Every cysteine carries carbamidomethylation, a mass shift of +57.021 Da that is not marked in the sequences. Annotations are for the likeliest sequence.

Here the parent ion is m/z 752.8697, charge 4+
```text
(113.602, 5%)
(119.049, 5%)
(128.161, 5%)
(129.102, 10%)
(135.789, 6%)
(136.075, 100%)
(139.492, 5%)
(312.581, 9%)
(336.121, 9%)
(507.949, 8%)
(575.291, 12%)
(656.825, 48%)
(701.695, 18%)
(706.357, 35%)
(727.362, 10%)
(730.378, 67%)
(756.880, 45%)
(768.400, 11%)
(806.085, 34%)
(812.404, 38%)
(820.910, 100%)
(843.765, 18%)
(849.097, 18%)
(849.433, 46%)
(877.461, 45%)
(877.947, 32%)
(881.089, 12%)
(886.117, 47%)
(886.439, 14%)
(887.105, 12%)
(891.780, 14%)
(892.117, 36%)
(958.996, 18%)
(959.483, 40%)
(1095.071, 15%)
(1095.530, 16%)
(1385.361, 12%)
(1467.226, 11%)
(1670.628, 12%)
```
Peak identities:
  575.29 y10(2+)
  656.83 y11(2+) +Y
  706.36 y12(2+) +V
  756.88 y13(2+) +T
  820.91 y14(2+) +Q
  877.46 y15(2+) +I
  959.00 y16(2+) +Y
  1095.07 y19(2+) +SGK
  730.38 y19(3+)
  806.09 y21(3+) +NI
  849.10 y22(3+) +E
  891.78 y23(3+) +Q
  336.12 b3 +DGY
  812.40 y14-17(2+)
  136.08 immonium Y
  849.43 y22(3+) iso1
  892.12 y23(3+) iso1
Leading candidate: DGYQENISGKYIQTVYSTSDRSVIER
Match confidence: high, 90%
Modifications: none
Matched intensity: 68%
Bond coverage: 11 of 25
Source protein: Sciellin (SCEL, O95171)
Position in protein: 593-618
Protein's organism: Homo sapiens
Residues whose order the peaks leave open: D1-Y3, N6-I7, S8-K10, S17-R26

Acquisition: Organism: Homo sapiens. Protease used: trypsin. Fragmentation = HCD.